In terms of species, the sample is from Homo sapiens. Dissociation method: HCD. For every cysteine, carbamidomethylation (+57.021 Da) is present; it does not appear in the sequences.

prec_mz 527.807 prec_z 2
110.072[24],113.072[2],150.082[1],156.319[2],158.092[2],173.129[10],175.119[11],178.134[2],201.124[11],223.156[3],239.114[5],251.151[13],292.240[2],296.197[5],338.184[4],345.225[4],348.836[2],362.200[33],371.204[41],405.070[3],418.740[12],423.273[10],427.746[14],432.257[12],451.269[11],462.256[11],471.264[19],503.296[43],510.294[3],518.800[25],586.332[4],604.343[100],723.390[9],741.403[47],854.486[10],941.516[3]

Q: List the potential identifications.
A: {"LSLHTASGLR": 0.99}

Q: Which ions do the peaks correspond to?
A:
m/z 175.119: y1
m/z 345.225: y3
m/z 432.257: y4
m/z 503.296: y5
m/z 604.343: y6
m/z 741.403: y7
m/z 371.204: y7++
m/z 854.486: y8
m/z 427.746: y8++
m/z 941.516: y9
m/z 471.264: y9++
m/z 201.124: b2
m/z 451.269: b4
m/z 158.092: y1-NH3
m/z 586.332: y6-H2O
m/z 723.390: y7-H2O
m/z 362.200: y7-H2O++
m/z 418.740: y8-H2O++
m/z 462.256: y9-H2O++
m/z 296.197: b3-H2O
m/z 173.129: a2
m/z 423.273: a4
m/z 518.800: precursor-H2O++
m/z 223.156: internal LH-CO
m/z 239.114: internal HT
m/z 251.151: internal LH
m/z 338.184: internal SLH
m/z 110.072: imm(H)

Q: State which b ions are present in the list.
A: b2 and b4.

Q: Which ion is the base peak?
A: What appears at m/z 604.343 is y6, namely the last 6 residues (TASGLR), charge 1+.